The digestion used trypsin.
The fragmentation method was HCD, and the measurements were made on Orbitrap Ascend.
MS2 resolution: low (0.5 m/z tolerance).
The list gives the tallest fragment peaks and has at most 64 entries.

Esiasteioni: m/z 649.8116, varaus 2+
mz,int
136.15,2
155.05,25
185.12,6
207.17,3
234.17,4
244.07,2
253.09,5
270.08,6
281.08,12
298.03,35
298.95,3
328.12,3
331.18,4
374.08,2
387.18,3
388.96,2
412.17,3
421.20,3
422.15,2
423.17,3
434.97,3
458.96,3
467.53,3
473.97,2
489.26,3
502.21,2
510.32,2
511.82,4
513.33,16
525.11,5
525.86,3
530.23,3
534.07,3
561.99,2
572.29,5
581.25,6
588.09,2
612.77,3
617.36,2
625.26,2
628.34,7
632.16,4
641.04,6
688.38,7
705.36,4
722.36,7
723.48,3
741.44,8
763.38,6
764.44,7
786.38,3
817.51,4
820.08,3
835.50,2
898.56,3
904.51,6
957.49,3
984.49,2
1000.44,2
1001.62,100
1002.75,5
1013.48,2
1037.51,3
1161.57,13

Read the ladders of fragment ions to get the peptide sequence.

In neutral form, the 2+ precursor at m/z 649.8116 has a mass of 1297.609 Da.

y ladder (C-terminus first), start = water + proton (19.018):
y 185.12: +166.10 = a gap, not read here
y 412.17: +227.05 = perhaps A + R, or K/Q + V, or L/I + N (order unknown)
y 513.33: +101.16 = T
y 628.34: +115.01 = D
y 741.44: +113.10 = L/I
y 904.51: +163.07 = Y
y 1001.62: +97.11 = P
y 1161.57: +159.95 = C(+57.02)
MH+ exceeds the last y ion by 137.05, corresponding to H

b fragments, read from the N-terminus, starting with one proton (1.007):
b2 298.03: +297.02 = perhaps C(+57.02) + H (order unknown)
b 786.38: +488.35 = a gap, not read here
b 1000.44: +214.06 = perhaps D + V, or L/I + T (order unknown)
Step from the last b ion to MH+ less water: 280.17 = a gap, not read here

The complement of y 412.17 lies 112.99 from b 1000.44: L/I
The complement of y 185.12 lies 114.06 from b 1000.44: N

Combined: HC[+57.0215]PYLDTLN[166.10]. These steps give only the mass of each gap. Each L may be isoleucine.

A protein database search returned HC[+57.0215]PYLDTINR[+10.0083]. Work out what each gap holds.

166.10: R[+10.0083], 166.109 by calculation
Total: 1297.611 Da calculated, 1297.609 Da from the precursor.

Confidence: 0.99
Fragment assignments:
y(1) 185.12
y(3) 412.17
y(4) 513.33
y(5) 628.34
y(6) 741.44
y(7) 904.51
y(8) 1001.62
y(9) 1161.57
b(2) 298.03
b(6) 786.38
b(8) 1000.44
y(8)-NH3 984.49
a(2) 270.08
a(4) 530.23
y(2)-H2O or b(2)-NH3 281.08
imm Y 136.15
y(8) isotope 1002.75